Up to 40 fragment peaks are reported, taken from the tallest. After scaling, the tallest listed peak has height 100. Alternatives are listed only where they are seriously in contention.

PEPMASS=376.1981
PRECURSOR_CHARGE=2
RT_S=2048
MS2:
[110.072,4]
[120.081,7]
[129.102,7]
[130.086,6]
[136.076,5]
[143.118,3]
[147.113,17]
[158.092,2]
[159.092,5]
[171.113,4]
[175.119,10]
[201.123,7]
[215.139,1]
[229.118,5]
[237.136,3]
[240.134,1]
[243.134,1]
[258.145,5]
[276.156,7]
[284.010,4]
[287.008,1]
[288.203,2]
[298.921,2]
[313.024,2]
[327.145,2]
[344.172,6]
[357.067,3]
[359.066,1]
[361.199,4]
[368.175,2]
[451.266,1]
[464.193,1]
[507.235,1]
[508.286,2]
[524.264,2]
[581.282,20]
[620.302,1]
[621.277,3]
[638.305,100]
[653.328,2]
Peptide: IGGYWR
How sure: 70%
Could also be: LGGYWR, probability 25%
I/L variants: identical fragment masses.
Annotation (first sequence): 136.076 (imm(Y)), 143.118 (a2), 158.092 (y1-NH3), 159.092 (imm(W)), 171.113 (b2), 175.119 (y1), 344.172 (y2-NH3), 361.199 (y2), 464.193 (GGYW internal), 507.235 (y3-NH3), 524.264 (y3), 581.282 (y4), 621.277 (y5-NH3), 638.305 (y5)

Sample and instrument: The specimen is from Homo sapiens. The proteins underwent trypsin digestion. Peptide fragmentation: HCD.